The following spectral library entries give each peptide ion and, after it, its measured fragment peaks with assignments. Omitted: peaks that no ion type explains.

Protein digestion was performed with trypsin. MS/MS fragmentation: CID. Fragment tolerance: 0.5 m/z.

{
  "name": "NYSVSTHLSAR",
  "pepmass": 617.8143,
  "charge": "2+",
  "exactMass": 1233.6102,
  "mzs": [261.10,333.36,365.27,386.38,435.93,479.43,560.87,583.46,608.91,684.50,771.50,772.56,870.55,902.55,939.61,957.67,958.72],
  "intensities": [11,34,8,11,11,60,27,46,28,33,97,15,44,13,9,100,14],
  "assignment": ["b2-NH3","y3","b3","y7++ or b7-H2O++","y8++","y9++","y10++","y5","precursor-H2O++","y6","y7","y7 iso1","y8","b8","y9-H2O","y9","y9 iso1"]
}
ID confidence: 99%

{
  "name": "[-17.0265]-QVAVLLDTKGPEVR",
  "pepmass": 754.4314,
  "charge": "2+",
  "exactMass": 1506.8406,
  "mzs": [274.20,451.59,466.31,494.18,495.04,500.37,555.42,557.38,564.41,685.59,745.61,786.51,787.49,823.62,884.61,901.65,902.67,990.60,1014.65,1127.67,1128.70],
  "intensities": [28,7,6,42,7,16,28,100,28,26,9,85,16,8,13,66,12,7,52,37,12],
  "assignment": ["y2","y8++","a5","b5","b5 iso1","y4","y10-H2O++","y5","y10++","y6","precursor-H2O++","y7","y7 iso1","b8","y8-NH3","y8","y8 iso1","b10-H2O","y9","y10","y10 iso1"]
}
ID confidence: 99%

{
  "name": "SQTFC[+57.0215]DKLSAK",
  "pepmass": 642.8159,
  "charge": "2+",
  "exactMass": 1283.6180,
  "mzs": [300.11,535.65,606.39,624.52,634.02,821.54,968.50,980.49,1067.68,1069.56],
  "intensities": [10,51,30,100,43,32,15,10,11,37],
  "assignment": ["b3-NH3","y9++","b5-H2O","b5","precursor-H2O++","y7","y8","b8","b9","y9"]
}
ID confidence: 99%

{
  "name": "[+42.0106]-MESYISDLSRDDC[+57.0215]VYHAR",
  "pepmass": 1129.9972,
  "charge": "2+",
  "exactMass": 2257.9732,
  "mzs": [372.06,535.29,546.25,587.45,666.36,696.62,805.49,806.52,903.41,920.43,921.49,970.37,979.06,1017.47,1035.54,1036.47,1043.73,1321.59,1339.43,1340.60,1436.67,1454.65,1455.63,1876.99,1877.94],
  "intensities": [3,6,4,9,7,100,69,21,3,42,12,9,33,4,7,4,4,4,27,18,9,63,34,8,6],
  "assignment": ["b3-H2O","b4-H2O","y4","y9-H2O++","b5","y11++","y6","y6 iso1","y7-NH3","y7","y7 iso1","y16-H2O++ or y16-NH3++","y16++","y8-H2O","y8","y8 iso1","y17++","b11-H2O","b11","b11 iso1","b12-H2O","b12","b12 iso1","b15","b15 iso1"]
}
ID confidence: 99%

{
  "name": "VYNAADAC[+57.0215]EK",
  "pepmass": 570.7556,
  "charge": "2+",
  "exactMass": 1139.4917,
  "mzs": [235.04,263.14,349.27,377.13,420.24,436.37,448.22,507.34,519.25,561.92,617.35,622.43,634.48,693.49,764.55,878.41,879.49,1041.58],
  "intensities": [11,14,3,12,4,8,14,11,10,14,3,29,4,47,22,100,3,5],
  "assignment": ["a2","b2","a3","b3","a4","y3","b4","y4","b5","precursor-H2O++","b6-NH3","y5","b6","y6","y7","y8","y8 iso1","y9"]
}
ID confidence: 99%